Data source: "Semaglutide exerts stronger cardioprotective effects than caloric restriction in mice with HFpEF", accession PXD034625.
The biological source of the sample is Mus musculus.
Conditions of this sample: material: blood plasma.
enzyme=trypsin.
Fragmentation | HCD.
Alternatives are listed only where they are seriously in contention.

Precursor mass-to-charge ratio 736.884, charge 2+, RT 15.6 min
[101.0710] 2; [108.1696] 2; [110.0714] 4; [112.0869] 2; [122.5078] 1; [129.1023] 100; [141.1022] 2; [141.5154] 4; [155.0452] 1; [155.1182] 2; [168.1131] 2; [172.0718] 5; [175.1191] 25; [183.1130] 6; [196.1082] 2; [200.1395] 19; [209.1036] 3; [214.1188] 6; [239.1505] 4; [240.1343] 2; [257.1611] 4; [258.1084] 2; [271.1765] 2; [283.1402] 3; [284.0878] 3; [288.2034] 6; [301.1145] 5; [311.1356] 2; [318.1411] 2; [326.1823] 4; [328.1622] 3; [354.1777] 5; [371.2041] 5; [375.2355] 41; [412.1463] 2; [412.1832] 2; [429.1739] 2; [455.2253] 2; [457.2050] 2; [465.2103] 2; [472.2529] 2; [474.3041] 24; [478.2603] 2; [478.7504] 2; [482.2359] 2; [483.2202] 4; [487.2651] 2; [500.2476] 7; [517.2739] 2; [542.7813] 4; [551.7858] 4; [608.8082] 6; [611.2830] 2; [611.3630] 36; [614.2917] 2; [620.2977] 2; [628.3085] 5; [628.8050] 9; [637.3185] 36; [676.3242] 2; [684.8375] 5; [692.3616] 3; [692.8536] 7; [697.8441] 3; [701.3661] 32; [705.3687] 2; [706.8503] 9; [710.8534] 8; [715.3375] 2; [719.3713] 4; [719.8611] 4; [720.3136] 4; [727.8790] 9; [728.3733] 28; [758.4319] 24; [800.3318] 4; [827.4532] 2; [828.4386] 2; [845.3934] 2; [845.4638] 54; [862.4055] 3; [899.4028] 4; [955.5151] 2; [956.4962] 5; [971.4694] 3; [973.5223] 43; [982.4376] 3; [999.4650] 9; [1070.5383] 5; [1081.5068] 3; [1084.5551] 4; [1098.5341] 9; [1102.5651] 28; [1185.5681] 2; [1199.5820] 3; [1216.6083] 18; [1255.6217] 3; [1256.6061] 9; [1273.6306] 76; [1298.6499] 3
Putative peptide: AKGNEQSFHVSLR 99%
PTMs: none
Elemental formula: C63H101N21O20
Bonds covered: 12 of 12
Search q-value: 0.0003
Identified fragments:
- y1, 175.12
- y2, 288.20
- y3, 375.24
- y4, 474.30
- y5, 611.36
- y6, 758.43
- y7, 845.46
- y8, 973.52
- y8^2+, 487.27
- y9, 1102.57
- y9^2+, 551.79
- y10, 1216.61
- y10^2+, 608.81
- y11, 1273.63
- y11^2+, 637.32
- y12^2+, 701.37
- b2, 200.14
- b3, 257.16
- b4, 371.20
- b5, 500.25
- b6, 628.31
- b7, 715.34
- b8, 862.41
- b9, 999.47
- b10, 1098.53
- b11, 1185.57
- b12, 1298.65
- y2-17, 271.18
- y7-18, 827.45
- y7-17, 828.44
- y8-18, 955.52
- y8-17, 956.50
- y8-18^2+, 478.26
- y8-17^2+, 478.75
- y9-18, 1084.56
- y9-18^2+, 542.78
- y10-17, 1199.58
- y11-18, 1255.62
- y11-17, 1256.61
- y11-17^2+, 628.81
- y12-18^2+, 692.36
- y12-17^2+, 692.85
- b2-17, 183.11
- b3-18, 239.15
- b3-17, 240.13
- b4-17, 354.18
- b5-18, 482.24
- b5-17, 483.22
- b6-17, 611.28
- b9-17, 982.44
- b10-17, 1081.51
- a5, 472.25
- a9, 971.47
- a10, 1070.54
- prec-18^2+, 727.88
- prec-17^2+, 728.37
- internal-GN, 172.07
- internal-EQ, 258.11
- internal-GNE, 301.11
- internal-GNEQ, 429.17
- immonium Q, 101.07
- immonium H, 110.07
- immonium R-17, 112.09